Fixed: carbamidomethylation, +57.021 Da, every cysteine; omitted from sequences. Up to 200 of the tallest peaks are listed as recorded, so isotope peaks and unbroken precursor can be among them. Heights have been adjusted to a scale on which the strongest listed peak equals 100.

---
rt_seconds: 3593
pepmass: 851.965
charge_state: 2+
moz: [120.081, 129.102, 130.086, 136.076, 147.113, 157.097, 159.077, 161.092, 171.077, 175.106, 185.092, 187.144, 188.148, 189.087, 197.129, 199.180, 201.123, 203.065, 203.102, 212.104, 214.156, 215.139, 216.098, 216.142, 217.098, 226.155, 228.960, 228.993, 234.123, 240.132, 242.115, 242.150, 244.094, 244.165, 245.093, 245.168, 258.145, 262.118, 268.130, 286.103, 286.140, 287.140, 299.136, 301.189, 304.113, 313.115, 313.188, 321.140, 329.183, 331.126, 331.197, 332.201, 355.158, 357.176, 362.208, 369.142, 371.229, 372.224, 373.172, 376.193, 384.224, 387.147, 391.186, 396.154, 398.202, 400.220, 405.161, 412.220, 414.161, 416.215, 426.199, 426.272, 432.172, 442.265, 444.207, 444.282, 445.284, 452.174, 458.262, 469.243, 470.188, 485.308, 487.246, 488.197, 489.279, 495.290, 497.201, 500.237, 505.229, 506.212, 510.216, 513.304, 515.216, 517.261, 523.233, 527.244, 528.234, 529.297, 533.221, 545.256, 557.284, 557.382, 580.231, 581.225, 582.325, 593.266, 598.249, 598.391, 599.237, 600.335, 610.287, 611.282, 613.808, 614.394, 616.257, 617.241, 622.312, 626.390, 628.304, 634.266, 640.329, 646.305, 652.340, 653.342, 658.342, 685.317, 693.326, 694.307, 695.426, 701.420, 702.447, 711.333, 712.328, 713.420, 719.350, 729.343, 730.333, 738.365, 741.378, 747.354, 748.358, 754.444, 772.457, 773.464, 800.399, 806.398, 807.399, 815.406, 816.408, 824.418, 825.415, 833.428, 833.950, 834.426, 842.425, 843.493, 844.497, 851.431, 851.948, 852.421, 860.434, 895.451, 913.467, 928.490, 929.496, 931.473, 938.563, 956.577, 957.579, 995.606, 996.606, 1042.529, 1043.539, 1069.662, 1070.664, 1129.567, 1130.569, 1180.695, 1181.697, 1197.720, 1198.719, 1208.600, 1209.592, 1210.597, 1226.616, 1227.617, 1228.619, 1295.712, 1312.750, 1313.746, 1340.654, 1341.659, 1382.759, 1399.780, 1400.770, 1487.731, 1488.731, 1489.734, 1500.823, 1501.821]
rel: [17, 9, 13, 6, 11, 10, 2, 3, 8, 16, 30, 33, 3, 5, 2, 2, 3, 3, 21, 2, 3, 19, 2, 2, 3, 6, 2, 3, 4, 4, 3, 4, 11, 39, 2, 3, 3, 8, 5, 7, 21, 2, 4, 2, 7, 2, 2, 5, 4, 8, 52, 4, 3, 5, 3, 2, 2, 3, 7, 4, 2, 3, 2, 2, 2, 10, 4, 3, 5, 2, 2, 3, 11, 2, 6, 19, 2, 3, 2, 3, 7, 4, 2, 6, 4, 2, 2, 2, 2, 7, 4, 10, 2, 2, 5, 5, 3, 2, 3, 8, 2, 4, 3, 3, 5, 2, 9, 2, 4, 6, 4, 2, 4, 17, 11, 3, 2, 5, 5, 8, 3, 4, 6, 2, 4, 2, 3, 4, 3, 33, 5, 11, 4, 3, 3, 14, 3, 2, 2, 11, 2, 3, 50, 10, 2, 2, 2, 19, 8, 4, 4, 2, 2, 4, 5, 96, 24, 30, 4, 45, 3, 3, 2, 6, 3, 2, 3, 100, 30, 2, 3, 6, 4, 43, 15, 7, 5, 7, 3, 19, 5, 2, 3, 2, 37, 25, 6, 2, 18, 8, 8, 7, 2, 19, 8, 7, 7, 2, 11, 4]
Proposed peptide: TTTSDQLLAASGIISPK
Match confidence: confident, 99%
Formula: C73H127N19O27; Theoretical neutral mass: 1701.9149 Da; Bonds covered: 14 of 16; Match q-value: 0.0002; Order not fixed by the main ion series: G12-I13
Assigned peaks:
147.11	y1
244.17	y2
331.20	y3
444.28	y4
614.39	y6
701.42	y7
772.46	y8
843.49	y9
956.58	y10
1069.66	y11
1197.72	y12
1312.75	y13
1399.78	y14
1500.82	y15
203.10	b2
391.19	b4
506.21	b5
634.27	b6
747.35	b7
860.43	b8
931.47	b9
129.10	y1-H2O
130.09	y1-NH3
226.16	y2-H2O
313.19	y3-H2O
426.27	y4-H2O
754.44	y8-H2O
938.56	y10-H2O
1180.70	y12-NH3
1295.71	y13-NH3
1382.76	y14-NH3
185.09	b2-H2O
286.14	b3-H2O
373.17	b4-H2O
488.20	b5-H2O
616.26	b6-H2O
617.24	b6-NH3
729.34	b7-H2O
842.43	b8-H2O
913.47	b9-H2O
175.11	a2
159.08	int. AS
161.09	int. TS-CO
171.08	int. TS-H2O
189.09	int. TS
201.12	int. IS
203.07	int. SD
214.16	int. QL-CO
216.10	int. ASG
240.13	int. SGI-H2O
242.15	int. QL
244.09	int. DQ
258.15	int. SGI
286.10	int. TSD-H2O
304.11	int. TSD
313.12	int. SDQ-H2O
329.18	int. ASGI
331.13	int. SDQ
357.18	int. DQL
371.23	int. SGII
405.16	int. TTSD
432.17	int. TSDQ
444.21	int. SDQL
245.17	y2 13C
332.20	y3 13C
445.28	y4 13C
748.36	b7 13C
773.46	y8 13C
844.50	y9 13C
957.58	y10 13C
1070.66	y11 13C
1181.70	y12-NH3 13C
1198.72	y12 13C
1313.75	y13 13C
1501.82	y15 13C

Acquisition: The sample: organism: Metallosphaera javensis and Candidatus Micrarchaeota ARM-1; material: whole cells; treatment: co-culture with symbiont ARM-1. Peptides were generated by digestion with trypsin. Which instrument and fragmentation? Orbitrap Exploris 480 and HCD.